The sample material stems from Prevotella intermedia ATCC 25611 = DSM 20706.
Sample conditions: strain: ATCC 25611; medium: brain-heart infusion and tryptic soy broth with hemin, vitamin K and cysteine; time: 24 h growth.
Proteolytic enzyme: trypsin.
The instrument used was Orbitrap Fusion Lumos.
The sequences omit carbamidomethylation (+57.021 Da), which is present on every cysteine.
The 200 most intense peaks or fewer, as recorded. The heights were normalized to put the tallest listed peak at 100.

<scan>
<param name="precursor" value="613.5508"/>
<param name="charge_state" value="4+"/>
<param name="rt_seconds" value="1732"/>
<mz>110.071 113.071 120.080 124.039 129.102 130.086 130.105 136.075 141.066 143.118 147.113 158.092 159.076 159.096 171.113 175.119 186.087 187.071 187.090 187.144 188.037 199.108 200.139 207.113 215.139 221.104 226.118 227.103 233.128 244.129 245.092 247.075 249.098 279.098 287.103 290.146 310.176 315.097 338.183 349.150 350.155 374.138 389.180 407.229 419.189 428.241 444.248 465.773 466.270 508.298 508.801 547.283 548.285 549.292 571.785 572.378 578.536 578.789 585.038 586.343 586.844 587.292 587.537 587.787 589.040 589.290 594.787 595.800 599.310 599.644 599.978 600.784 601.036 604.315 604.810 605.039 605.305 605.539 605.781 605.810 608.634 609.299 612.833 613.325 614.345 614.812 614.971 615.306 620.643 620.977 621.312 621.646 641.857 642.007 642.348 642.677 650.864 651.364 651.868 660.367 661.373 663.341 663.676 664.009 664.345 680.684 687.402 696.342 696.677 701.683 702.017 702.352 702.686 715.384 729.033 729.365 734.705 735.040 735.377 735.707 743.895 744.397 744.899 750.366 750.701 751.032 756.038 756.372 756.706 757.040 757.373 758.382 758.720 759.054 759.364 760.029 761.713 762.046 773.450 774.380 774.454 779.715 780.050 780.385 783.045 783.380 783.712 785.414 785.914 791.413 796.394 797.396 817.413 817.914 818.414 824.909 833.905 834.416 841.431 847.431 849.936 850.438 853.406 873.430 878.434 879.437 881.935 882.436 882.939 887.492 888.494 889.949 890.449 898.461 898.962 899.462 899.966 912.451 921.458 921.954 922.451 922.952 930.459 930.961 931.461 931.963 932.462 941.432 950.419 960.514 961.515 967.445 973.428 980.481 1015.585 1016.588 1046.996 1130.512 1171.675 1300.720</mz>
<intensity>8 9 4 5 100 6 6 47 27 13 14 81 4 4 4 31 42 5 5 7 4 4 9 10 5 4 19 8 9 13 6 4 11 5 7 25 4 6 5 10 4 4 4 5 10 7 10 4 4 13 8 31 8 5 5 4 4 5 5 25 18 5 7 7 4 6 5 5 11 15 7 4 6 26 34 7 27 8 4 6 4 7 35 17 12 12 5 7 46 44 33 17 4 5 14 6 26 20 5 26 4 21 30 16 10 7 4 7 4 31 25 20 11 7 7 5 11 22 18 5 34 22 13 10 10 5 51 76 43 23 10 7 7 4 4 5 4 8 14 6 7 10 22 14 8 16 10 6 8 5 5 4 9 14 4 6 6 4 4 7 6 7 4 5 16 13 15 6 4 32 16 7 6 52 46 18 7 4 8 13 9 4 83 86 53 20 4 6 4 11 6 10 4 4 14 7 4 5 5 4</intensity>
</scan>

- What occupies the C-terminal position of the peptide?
  It is arginine (R).

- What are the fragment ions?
  175.119 -> y_1+, 290.146 -> y_2+, 419.189 -> y_3+, 547.283 -> y_4+, 660.367 -> y_5+, 773.450 -> y_6+, 887.492 -> y_7+, 444.248 -> y_7++, 1015.585 -> y_8+, 508.298 -> y_8++, 1171.675 -> y_10+, 586.343 -> y_10++, 1300.720 -> y_11+, 650.864 -> y_11++, 715.384 -> y_12++, 743.895 -> y_13++, 817.413 -> y_14++, 881.935 -> y_15++, 930.459 -> y_16++, 620.643 -> y_16+++, 663.341 -> y_17+++, 701.683 -> y_18+++, 756.038 -> y_19+++, 779.715 -> y_20+++, 585.038 -> y_20++++, 186.087 -> b_2+, 349.150 -> b_3+, 641.857 -> y_11-H2O++, 785.414 -> y_14-CH4SO++, 849.936 -> y_15-CH4SO++, 898.461 -> y_16-CH4SO++, 921.458 -> y_16-H2O++, 921.954 -> y_16-NH3++, 158.092 -> a_2+, 609.299 -> parent-NH3++++, 159.076 -> int. GE-CO, 187.071 -> int. GE, 199.108 -> int. PE-CO, 227.103 -> int. PE, 244.129 -> int. DK, 279.098 -> int. YD, 374.138 -> int. PEM(+15.99), 136.075 -> immonium Y, 159.096 -> a_2+ iso1, 187.090 -> b_2+ iso1, 350.155 -> b_3+ iso1, 508.801 -> y_8++ iso1, 548.285 -> y_4+ iso1, 549.292 -> y_4+ iso2, 586.844 -> y_10++ iso1, 620.977 -> y_16+++ iso1, 621.312 -> y_16+++ iso2, 621.646 -> y_16+++ iso3, 651.364 -> y_11++ iso1, 651.868 -> y_11++ iso2, 661.373 -> y_5+ iso1, 663.676 -> y_17+++ iso1, 664.009 -> y_17+++ iso2, 664.345 -> y_17+++ iso3, 702.017 -> y_18+++ iso1, 702.352 -> y_18+++ iso2, 702.686 -> y_18+++ iso3, 744.397 -> y_13++ iso1, 744.899 -> y_13++ iso2, 756.372 -> y_19+++ iso1, 756.706 -> y_19+++ iso2, 757.040 -> y_19+++ iso3, 774.454 -> y_6+ iso1, 780.050 -> y_20+++ iso1, 780.385 -> y_20+++ iso2, 785.914 -> y_14-CH4SO++ iso1, 817.914 -> y_14++ iso1, 818.414 -> y_14++ iso2, 850.438 -> y_15-CH4SO++ iso1, 882.436 -> y_15++ iso1, 882.939 -> y_15++ iso2, 888.494 -> y_7+ iso1, 898.962 -> y_16-CH4SO++ iso1, 899.462 -> y_16-CH4SO++ iso2, 899.966 -> y_16-CH4SO++ iso3, 922.451 -> y_16-NH3++ iso1, 922.952 -> y_16-NH3++ iso2, 930.961 -> y_16++ iso1, 931.461 -> y_16++ iso2, 931.963 -> y_16++ iso3, 1016.588 -> y_8+ iso1

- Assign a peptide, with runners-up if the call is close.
  NAYDKPEM(+15.99)GEEGVKNLLKEDR
Conf.: firm, 99%